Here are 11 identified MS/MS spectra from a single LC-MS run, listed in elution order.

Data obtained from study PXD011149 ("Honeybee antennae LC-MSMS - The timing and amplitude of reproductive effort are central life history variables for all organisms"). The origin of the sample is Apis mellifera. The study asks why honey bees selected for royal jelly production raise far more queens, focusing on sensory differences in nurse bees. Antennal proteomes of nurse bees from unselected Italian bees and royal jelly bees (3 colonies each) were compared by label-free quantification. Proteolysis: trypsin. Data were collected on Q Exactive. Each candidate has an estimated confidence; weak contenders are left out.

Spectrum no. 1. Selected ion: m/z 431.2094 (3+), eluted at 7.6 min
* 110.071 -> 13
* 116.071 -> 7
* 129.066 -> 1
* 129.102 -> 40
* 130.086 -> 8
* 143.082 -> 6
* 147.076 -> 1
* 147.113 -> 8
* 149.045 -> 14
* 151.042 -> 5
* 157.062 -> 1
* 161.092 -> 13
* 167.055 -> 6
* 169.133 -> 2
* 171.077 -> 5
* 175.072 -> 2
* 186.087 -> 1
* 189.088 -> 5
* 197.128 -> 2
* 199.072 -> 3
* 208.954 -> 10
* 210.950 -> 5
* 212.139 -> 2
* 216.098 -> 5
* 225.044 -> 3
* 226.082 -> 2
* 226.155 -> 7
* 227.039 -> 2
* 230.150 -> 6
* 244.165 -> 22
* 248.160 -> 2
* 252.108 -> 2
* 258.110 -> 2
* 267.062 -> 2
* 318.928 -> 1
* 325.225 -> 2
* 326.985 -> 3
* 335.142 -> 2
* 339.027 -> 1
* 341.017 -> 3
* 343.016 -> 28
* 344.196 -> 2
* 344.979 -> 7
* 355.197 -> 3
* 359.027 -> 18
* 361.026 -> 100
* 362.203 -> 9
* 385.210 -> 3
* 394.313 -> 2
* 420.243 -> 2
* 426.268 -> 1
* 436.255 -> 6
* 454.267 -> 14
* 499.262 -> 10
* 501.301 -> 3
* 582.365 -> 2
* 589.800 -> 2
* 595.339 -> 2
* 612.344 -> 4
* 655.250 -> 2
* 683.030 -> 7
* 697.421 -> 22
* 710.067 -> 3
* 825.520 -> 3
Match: NEGQNHLHGGTK, probability 0.90
Mods: none
Explained intensity: 24%
Source protein: Aldose 1-epimerase (552086, A0A7M7SS48)
Explained peaks: 110.071 = H immonium, 116.071 = y2-17^2, 129.102 = y1-18, 130.086 = y1-17, 147.113 = y1, 216.098 = a2, 226.082 = b2-18, 230.150 = y2-18, 248.160 = y2, 344.196 = y4-18, 362.203 = y4, 499.262 = y5, 612.344 = y6

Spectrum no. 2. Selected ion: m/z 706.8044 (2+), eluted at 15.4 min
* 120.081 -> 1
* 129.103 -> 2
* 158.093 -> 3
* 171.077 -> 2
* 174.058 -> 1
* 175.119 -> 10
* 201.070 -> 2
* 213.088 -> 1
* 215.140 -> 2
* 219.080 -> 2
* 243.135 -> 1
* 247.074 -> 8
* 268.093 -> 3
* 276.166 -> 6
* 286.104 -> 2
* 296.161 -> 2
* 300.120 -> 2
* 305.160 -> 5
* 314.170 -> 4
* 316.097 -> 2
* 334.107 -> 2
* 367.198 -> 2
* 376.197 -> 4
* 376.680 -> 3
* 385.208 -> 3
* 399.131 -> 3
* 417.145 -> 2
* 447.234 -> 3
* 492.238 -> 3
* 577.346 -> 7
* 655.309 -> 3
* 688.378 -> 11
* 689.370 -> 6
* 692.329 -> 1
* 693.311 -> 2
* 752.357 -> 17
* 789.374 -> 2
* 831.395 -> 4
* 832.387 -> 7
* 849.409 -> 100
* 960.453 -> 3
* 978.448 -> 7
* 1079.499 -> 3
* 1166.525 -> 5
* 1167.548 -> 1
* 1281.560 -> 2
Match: MDSTEPPYSETR, probability 0.99
Mods: none
Explained intensity: 71%
Explained peaks: 158.093 = y1-17, 175.119 = y1, 219.080 = a2, 247.074 = b2, 276.166 = y2, 316.097 = b3-18, 334.107 = b3, 376.680 = y6^2, 417.145 = b4-18, 492.238 = y4, 655.309 = y5, 752.357 = y6, 831.395 = y7-18, 832.387 = y7-17, 849.409 = y7, 978.448 = y8, 1079.499 = y9, 1166.525 = y10, 1281.560 = y11

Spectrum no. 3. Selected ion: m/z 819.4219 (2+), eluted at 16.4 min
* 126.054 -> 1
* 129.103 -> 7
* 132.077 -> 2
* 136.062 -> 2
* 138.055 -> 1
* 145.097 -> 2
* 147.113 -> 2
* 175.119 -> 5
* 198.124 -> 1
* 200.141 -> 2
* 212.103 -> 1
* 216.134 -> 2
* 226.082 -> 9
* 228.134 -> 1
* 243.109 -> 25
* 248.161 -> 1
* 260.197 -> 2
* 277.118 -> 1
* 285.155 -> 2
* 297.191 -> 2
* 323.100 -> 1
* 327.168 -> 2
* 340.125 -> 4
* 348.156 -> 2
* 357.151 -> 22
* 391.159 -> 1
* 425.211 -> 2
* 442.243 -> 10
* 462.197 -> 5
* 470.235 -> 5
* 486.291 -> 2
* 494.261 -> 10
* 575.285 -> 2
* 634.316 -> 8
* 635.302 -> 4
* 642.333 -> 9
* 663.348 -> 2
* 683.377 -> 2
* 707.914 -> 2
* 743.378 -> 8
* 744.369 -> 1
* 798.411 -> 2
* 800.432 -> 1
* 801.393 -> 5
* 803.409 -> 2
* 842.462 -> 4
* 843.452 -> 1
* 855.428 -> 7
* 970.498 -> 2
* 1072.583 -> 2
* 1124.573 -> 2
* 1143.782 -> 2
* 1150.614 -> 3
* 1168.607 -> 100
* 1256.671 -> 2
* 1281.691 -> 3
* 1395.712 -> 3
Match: NQNIPTQVTPQGNAR, probability 0.99
Mods: none
Explained intensity: 66%
Source protein: Filamin-A (LOC410171, A0A7M7IKE1)
Explained peaks: 175.119 = y1, 200.141 = int(NI-28), 226.082 = b2-17, 228.134 = int(NI), 243.109 = b2, 327.168 = int(PTQ), 340.125 = b3-17, 357.151 = b3, 442.243 = a4, 470.235 = b4, 642.333 = y6, 743.378 = y7, 970.498 = y9, 1168.607 = y11, 1281.691 = y12, 1395.712 = y13

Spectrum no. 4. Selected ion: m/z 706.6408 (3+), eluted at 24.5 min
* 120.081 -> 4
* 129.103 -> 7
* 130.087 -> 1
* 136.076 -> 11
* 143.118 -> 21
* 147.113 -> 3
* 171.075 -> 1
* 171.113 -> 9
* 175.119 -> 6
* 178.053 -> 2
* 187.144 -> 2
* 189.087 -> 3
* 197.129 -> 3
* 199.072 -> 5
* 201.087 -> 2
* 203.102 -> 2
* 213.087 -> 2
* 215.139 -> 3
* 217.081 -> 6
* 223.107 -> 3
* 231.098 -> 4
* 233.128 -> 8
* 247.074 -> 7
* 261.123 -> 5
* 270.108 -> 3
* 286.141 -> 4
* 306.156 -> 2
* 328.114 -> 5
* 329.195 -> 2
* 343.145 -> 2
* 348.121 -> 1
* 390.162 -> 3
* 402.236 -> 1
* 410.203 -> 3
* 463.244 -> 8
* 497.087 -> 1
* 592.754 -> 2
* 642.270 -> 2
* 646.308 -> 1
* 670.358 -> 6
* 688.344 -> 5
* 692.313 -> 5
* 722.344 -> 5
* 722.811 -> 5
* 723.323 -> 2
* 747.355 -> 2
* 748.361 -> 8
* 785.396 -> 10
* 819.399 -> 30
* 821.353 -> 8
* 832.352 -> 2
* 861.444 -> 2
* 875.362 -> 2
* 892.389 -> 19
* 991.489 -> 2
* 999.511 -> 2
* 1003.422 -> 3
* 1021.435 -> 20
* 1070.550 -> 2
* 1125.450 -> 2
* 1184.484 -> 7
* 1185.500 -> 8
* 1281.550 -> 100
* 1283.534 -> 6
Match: GLDTEASYPYEAENDKC[+57.0215]R, probability 0.99
Mods: carbamidomethylation on C17
Explained intensity: 61%
Source protein: Cathepsin L1 (552756, A0A7M7GMF0)
Explained peaks: 136.076 = Y immonium, 143.118 = a2, 171.113 = b2, 175.119 = y1, 189.087 = int(DT-28), 199.072 = int(DT-18), 201.087 = int(EA), 203.102 = int(TE-28), 213.087 = int(TE-18), 217.081 = int(DT), 231.098 = int(TE), 233.128 = int(YP-28), 261.123 = int(YP), 286.141 = b3, 463.244 = y3, 592.754 = y9^2, 692.313 = y5, 722.811 = y11^2, 821.353 = y6, 875.362 = y7-17, 892.389 = y7, 1003.422 = y8-18, 1021.435 = y8, 1281.550 = y10

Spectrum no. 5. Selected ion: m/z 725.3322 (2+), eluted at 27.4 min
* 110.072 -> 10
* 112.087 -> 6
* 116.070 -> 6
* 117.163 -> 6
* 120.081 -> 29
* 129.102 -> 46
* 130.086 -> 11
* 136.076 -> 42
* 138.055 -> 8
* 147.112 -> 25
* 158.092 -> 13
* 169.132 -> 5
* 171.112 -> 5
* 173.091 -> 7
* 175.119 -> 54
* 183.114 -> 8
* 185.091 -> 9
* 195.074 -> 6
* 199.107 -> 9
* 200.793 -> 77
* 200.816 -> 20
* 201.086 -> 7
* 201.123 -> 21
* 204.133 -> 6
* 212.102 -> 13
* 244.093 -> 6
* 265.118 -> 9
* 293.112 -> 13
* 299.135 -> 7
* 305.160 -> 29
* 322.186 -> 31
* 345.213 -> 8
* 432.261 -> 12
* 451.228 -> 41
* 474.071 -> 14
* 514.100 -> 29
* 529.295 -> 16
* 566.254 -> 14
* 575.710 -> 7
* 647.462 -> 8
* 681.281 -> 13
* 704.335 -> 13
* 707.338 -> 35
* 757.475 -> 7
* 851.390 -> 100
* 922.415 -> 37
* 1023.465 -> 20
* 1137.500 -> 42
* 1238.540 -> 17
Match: NPTNTAGLDDFER, probability 0.99
Mods: none
Explained intensity: 44%
Source protein: cAMP-dependent protein kinase (409791, A0A7M7R3P7)
Explained peaks: 112.087 = R-17 immonium, 120.081 = F immonium, 158.092 = y1-17, 171.112 = int(GL), 173.091 = int(TA), 175.119 = y1, 195.074 = b2-17, 199.107 = int(PT), 212.102 = b2, 451.228 = y3, 566.254 = y4, 681.281 = y5, 851.390 = y7, 922.415 = y8, 1023.465 = y9, 1137.500 = y10, 1238.540 = y11

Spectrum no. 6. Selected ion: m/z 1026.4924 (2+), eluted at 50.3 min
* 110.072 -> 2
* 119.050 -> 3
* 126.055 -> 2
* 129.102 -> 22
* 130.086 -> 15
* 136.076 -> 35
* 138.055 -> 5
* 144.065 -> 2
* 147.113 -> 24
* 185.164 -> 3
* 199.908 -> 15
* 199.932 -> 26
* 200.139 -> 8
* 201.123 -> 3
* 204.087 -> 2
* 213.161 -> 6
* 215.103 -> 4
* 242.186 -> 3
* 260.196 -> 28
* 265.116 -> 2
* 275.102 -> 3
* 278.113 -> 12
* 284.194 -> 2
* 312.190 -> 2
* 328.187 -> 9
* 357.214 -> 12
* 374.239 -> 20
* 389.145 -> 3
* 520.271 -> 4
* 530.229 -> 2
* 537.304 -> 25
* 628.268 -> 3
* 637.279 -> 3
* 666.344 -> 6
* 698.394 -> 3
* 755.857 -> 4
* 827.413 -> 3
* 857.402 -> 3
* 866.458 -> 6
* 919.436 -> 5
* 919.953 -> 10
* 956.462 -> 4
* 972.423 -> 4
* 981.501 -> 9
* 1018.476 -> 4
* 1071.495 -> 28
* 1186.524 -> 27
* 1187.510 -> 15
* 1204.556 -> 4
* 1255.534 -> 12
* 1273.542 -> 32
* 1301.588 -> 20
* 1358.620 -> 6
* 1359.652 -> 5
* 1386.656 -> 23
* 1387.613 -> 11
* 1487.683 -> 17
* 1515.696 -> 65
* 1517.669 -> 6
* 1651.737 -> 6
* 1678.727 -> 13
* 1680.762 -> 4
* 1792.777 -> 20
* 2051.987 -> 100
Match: VDLVDREEDDSLEYNLK, probability 0.99
Mods: none
Explained intensity: 78%
Explained peaks: 129.102 = y1-18, 130.086 = y1-17, 136.076 = Y immonium, 147.113 = y1, 185.164 = int(LV-28), 201.123 = int(SL), 213.161 = int(LV), 215.103 = b2, 242.186 = y2-18, 260.196 = y2, 278.113 = int(YN), 328.187 = b3, 357.214 = y3-17, 374.239 = y3, 520.271 = y4-17, 537.304 = y4, 628.268 = b11-18^2, 637.279 = b11^2, 666.344 = y5, 698.394 = b6, 755.857 = y12^2, 827.413 = b7, 866.458 = y7, 919.436 = y15^2, 956.462 = b8, 981.501 = y8, 1071.495 = b9, 1186.524 = b10, 1255.534 = b11-18, 1273.542 = b11, 1386.656 = b12, 1487.683 = a13, 1515.696 = b13, 1678.727 = b14, 1792.777 = b15, 2051.987 = precursor

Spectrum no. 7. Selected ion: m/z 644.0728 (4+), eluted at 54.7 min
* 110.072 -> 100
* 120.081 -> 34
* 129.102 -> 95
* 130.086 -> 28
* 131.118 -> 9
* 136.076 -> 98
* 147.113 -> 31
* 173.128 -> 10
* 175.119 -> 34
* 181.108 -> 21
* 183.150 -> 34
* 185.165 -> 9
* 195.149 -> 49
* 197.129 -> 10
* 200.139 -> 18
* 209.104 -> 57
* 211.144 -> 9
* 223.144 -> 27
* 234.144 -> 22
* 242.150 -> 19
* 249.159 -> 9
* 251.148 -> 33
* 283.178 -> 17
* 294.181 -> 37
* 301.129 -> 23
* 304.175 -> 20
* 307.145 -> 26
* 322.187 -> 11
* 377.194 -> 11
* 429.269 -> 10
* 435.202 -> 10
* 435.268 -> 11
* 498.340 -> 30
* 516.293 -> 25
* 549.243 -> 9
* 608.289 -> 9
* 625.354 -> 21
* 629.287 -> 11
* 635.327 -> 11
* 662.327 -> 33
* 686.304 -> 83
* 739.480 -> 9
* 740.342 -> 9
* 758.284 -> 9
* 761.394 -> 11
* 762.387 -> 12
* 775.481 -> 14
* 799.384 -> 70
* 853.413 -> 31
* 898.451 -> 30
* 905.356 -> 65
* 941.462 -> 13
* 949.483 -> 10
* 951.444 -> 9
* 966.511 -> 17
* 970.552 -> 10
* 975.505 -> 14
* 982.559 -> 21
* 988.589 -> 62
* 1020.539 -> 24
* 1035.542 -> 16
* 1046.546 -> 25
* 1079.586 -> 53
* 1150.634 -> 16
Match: KYSYHSGQINGLVNNHVINGAC[+57.0215]K, probability 0.90
Mods: carbamidomethylation on C22
Explained intensity: 27%
Source protein: Cytochrome P450 9e2 (408452, A0A7M7R6F2)
Explained peaks: 110.072 = H immonium, 129.102 = y1-18, 130.086 = y1-17, 136.076 = Y immonium, 147.113 = y1, 307.145 = y2, 435.202 = y4, 549.243 = y5, 662.327 = y6, 761.394 = y7, 898.451 = y8

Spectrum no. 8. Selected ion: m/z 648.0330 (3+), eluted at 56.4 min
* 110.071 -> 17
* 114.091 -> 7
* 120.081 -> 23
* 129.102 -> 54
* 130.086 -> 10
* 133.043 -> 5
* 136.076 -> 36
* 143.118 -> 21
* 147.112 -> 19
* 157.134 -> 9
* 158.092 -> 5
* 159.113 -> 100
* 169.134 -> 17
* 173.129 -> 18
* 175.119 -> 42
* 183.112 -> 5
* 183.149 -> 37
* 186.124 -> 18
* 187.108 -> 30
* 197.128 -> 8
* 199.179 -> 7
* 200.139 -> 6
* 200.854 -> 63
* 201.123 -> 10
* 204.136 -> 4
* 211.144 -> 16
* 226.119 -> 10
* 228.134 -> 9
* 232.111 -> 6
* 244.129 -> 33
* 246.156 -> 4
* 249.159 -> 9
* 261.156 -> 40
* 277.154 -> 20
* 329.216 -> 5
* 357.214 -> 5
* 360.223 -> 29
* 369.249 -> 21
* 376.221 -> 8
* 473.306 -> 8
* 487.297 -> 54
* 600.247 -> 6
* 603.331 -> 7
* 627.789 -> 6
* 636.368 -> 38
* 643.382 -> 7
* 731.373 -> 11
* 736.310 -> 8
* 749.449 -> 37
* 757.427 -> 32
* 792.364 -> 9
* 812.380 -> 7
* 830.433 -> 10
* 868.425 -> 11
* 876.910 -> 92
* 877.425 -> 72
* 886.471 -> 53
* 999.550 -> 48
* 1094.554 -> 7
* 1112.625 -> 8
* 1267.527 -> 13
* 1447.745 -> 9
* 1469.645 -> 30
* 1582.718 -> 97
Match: VPIGKPLDNC[+57.0215]VIYIVNK, probability 0.99
Mods: carbamidomethylation on C10
Explained intensity: 24%
Source protein: Uncharacterized protein LOC409109 (LOC409109, A0A7M7IKW7)
Explained peaks: 129.102 = y1-18, 130.086 = y1-17, 133.043 = C(cam) immonium, 136.076 = Y immonium, 147.112 = y1, 169.134 = a2, 197.128 = b2, 244.129 = y2-17, 261.156 = y2, 360.223 = y3, 473.306 = y4, 636.368 = y5, 749.449 = y6, 1094.554 = b10, 1447.745 = y12

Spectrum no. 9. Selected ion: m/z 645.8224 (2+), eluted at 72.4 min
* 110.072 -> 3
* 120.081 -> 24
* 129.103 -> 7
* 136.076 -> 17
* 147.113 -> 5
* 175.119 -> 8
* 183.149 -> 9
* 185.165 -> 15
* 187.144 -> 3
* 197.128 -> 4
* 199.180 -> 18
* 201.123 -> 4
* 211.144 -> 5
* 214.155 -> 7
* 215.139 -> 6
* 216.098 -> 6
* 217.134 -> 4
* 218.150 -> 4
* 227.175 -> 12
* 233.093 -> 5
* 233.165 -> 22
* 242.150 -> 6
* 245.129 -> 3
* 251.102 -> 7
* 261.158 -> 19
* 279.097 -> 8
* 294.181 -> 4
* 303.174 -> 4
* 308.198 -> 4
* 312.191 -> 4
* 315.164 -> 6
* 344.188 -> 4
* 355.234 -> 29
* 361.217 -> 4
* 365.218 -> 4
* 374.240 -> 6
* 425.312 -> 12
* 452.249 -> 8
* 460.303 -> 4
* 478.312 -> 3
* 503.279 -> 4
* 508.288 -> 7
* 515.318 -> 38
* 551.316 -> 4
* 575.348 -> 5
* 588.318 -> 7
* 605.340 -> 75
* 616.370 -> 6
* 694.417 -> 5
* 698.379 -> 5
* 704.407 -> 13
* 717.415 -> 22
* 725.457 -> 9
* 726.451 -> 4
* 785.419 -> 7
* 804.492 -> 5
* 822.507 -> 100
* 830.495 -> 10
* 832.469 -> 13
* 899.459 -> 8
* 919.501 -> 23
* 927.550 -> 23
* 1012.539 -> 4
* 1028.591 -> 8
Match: YDINSFVSFAK, probability 0.90
Mods: none
Explained intensity: 16%
Source protein: Thioredoxin domain-containing protein (LOC411255, A0A7M7TF71)
Explained peaks: 120.081 = F immonium, 129.103 = y1-18, 136.076 = Y immonium, 147.113 = y1, 201.123 = y2-17, 218.150 = y2, 251.102 = a2, 279.097 = b2, 365.218 = y3, 452.249 = y4, 551.316 = y5, 698.379 = y6, 785.419 = y7, 899.459 = y8, 1012.539 = y9
Another precursor seems to contribute: FLTPITLELGGK, charge 2, m/z 644.88; its peaks: 261.158 = b2, 374.240 = y4, 503.279 = y5, 616.370 = y6, 717.415 = y7, 830.495 = y8, 927.550 = y9, 1028.591 = y10

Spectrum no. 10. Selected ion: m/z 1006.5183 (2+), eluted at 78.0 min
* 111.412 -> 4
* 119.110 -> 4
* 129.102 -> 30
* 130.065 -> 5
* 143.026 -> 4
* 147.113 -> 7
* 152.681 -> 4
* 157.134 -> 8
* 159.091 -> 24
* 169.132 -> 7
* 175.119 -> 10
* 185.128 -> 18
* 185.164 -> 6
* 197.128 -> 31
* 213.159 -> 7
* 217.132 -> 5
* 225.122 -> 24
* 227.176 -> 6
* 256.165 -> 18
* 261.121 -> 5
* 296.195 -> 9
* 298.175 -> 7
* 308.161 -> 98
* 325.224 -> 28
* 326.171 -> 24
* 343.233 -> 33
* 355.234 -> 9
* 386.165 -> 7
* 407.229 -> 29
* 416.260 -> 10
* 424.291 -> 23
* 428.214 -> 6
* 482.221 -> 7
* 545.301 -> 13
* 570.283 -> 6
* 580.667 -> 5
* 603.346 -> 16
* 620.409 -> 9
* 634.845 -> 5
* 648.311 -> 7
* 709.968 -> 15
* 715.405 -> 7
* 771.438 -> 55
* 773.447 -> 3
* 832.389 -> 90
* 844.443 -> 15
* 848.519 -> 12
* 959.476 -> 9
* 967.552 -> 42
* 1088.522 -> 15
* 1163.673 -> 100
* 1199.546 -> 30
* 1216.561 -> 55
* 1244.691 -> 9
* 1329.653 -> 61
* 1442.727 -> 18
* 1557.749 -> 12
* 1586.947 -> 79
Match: AIAAQDLLQEDEAVEGALR, probability 0.99
Mods: none
Explained intensity: 27%
Source protein: AP complex subunit sigma (LOC724303, A0A7M7L0U0)
Explained peaks: 157.134 = a2, 175.119 = y1, 185.128 = b2, 256.165 = b3, 355.234 = int(LLQ), 386.165 = int(AAQD), 416.260 = y4, 428.214 = int(AQDL), 545.301 = y5, 570.283 = b6, 715.405 = y7, 844.443 = y8, 959.476 = y9, 1088.522 = y10, 1199.546 = y11-17, 1216.561 = y11, 1329.653 = y12, 1442.727 = y13, 1557.749 = y14

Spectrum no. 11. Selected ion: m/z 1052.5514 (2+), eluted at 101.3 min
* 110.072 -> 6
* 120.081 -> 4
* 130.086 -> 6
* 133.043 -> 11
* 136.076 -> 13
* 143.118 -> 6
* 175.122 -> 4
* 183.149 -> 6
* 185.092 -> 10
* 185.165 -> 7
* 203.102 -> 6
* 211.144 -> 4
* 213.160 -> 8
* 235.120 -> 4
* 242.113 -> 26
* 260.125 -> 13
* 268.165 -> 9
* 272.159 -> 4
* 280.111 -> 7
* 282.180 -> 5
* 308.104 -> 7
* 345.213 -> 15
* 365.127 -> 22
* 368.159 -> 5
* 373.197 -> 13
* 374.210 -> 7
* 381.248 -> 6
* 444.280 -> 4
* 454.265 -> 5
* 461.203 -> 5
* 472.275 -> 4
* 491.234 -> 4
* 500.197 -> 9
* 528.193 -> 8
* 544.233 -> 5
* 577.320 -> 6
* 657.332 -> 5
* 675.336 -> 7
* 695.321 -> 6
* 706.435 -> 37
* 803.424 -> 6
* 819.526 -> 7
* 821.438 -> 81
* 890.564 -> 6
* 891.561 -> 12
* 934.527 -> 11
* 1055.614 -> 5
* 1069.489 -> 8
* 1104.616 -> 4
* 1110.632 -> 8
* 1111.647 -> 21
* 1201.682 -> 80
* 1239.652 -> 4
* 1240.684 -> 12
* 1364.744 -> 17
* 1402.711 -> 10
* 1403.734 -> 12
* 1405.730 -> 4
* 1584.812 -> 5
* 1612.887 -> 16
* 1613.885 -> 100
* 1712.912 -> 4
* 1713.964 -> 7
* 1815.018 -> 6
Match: LVC[+57.0215]FGYYPGIIPFSETLK, probability 0.90
Mods: carbamidomethylation on C3
Explained intensity: 43%
Explained peaks: 120.081 = F immonium, 130.086 = y1-17, 133.043 = C(cam) immonium, 136.076 = Y immonium, 185.165 = a2, 213.160 = b2, 268.165 = int(PGI), 365.127 = int(C[+57.0215]FG), 368.159 = int(FGY), 373.197 = b3, 381.248 = int(PGII), 461.203 = int(PFSE), 472.275 = y4-18, 528.193 = int(C[+57.0215]FGY), 577.320 = y5, 675.336 = int(PFSETL), 803.424 = y7-18, 821.438 = y7, 934.527 = y8, 1104.616 = y10, 1201.682 = y11, 1364.744 = y12, 1584.812 = y14